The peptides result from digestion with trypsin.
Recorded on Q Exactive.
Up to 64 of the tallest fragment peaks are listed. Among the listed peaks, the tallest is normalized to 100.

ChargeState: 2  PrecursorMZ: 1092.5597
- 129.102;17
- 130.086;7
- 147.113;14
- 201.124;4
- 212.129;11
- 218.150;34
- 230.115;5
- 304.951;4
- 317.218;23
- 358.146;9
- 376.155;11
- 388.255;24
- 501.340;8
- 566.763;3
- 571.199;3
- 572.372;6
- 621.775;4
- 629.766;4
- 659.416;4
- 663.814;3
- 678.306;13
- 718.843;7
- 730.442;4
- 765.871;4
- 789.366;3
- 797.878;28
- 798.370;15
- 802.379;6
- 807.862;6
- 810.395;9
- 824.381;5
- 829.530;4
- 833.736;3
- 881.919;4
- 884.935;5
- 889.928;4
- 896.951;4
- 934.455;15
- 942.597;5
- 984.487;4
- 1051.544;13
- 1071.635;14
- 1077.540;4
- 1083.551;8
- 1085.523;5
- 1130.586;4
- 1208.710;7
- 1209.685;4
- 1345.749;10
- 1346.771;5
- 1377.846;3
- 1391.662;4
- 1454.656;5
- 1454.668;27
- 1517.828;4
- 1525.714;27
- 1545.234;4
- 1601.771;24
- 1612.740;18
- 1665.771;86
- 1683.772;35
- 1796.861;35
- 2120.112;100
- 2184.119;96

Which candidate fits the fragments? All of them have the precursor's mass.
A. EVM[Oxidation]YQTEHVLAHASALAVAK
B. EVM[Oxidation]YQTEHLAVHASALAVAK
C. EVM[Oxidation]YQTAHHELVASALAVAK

Option C. b and y ions that find a matching peak: 16 for A, 16 for B and 22 for C.

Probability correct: 0.99
What each peak is: y1 +K 147.113 | y2 +A 218.150 | y3 +V 317.218 | y4 +A 388.255 | y5 +L 501.340 | y6 +A 572.372 | y7 +S 659.416 | y8 +A 730.442 | y10 +LV 942.597 | y11 +E 1071.635 | y12 +H 1208.710 | y13 +H 1345.749 | y15 +TA 1517.828 | b3 +EVM[Oxidation] 376.155 | b10^2 621.775 | b11^2 +L 678.306 | b12 +V 1454.668 | b13 +A 1525.714 | b14 +S 1612.740 | b15 +A 1683.772 | b16 +L 1796.861 | b17^2 +A 934.455 | y1-18 129.102 | y1-17 130.086 | b3-18 358.146 | b12-18^2 718.843 | b14-18^2 797.878 | b14-17^2 798.370 | b15-18 1665.771 | b16-18^2 889.928 | a2 201.124 | prec-18^2 1083.551 | prec 2184.119 | int QT 230.115